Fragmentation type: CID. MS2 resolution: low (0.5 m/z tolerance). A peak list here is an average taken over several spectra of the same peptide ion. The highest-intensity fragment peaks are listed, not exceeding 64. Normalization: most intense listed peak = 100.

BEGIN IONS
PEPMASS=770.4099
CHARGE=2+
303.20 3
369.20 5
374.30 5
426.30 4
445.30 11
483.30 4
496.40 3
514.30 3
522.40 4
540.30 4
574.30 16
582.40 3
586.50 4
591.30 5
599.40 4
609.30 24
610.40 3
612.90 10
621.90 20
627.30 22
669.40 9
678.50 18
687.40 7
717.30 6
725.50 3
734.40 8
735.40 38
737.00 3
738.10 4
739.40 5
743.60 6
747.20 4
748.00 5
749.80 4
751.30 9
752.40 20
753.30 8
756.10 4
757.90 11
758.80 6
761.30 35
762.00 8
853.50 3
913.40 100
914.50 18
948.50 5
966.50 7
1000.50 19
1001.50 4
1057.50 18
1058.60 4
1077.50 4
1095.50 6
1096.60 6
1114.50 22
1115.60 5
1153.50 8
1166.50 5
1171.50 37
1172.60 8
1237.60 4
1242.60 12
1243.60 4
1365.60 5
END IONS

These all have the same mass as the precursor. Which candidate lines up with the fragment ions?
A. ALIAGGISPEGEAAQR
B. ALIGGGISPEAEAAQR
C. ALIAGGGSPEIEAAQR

C, namely ALIAGGGSPEIEAAQR. Series b and y, matched ions: 20 for A, 15 for B and 26 for C.

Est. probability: 0.99
Explained peaks: y2 = 303.20, b4 = 369.20, y3 = 374.30, b5 = 426.30, y4 = 445.30, b6 = 483.30, b7-H2O = 522.40, b7 = 540.30, y5 = 574.30, a8 = 599.40, b8-H2O = 609.30, b8-H2O+i = 610.40, y13-H2O^2 = 612.90, y13^2 = 621.90, b8 = 627.30, y6-H2O or y14-H2O^2 = 669.40, y14^2 = 678.50, y6 = 687.40, parent-H2O^2 = 761.30, b10 = 853.50, y8 = 913.40, y8+i = 914.50, b11-H2O = 948.50, b11 = 966.50, y9 = 1000.50, y9+i = 1001.50, y10 = 1057.50, y10+i = 1058.60, b12-H2O = 1077.50, b12 = 1095.50, y11 = 1114.50, y11+i = 1115.60, y12-H2O = 1153.50, b13 = 1166.50, y12 = 1171.50, y12+i = 1172.60, b14 = 1237.60, y13 = 1242.60, y13+i = 1243.60, b15 = 1365.60